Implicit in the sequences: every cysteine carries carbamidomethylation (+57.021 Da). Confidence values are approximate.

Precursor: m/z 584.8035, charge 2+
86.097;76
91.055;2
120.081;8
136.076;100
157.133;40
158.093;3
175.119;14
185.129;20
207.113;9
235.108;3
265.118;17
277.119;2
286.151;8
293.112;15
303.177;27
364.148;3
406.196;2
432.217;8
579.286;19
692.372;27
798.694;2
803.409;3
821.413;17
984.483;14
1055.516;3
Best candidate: LAYELFEQR - 99%
Molecular formula: C54H81N13O16; Calculated mass: 1167.5924 Da; Precursor error: +0.0 ppm; Backbone bonds with an ion: 8 of 8; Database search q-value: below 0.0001; Measured neutral mass: 1167.592 Da; Order not shown by the fragments: none
Peak labels:
86.097;76 = L/I immonium
91.055;2 = ?
120.081;8 = F immonium
136.076;100 = Y immonium
157.133;40 = a(2)
158.093;3 = y(1)-NH3
175.119;14 = y(1)
185.129;20 = b(2)
207.113;9 = int. AY-CO
235.108;3 = int. AY
265.118;17 = int. YE-CO
277.119;2 = int. FE
286.151;8 = y(2)-NH3
293.112;15 = int. YE
303.177;27 = y(2)
364.148;3 = int. AYE
406.196;2 = int. YEL
432.217;8 = y(3)
579.286;19 = y(4)
692.372;27 = y(5)
798.694;2 = ?
803.409;3 = y(6)-H2O
821.413;17 = y(6)
984.483;14 = y(7)
1055.516;3 = y(8)

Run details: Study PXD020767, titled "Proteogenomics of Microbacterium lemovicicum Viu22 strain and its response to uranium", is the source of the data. The sample under study is from Microbacterium sp. LEw-1055. Recorded for this sample: strain: Viu22. The peptides come from proteins digested with trypsin. Data acquired on Q Exactive HF.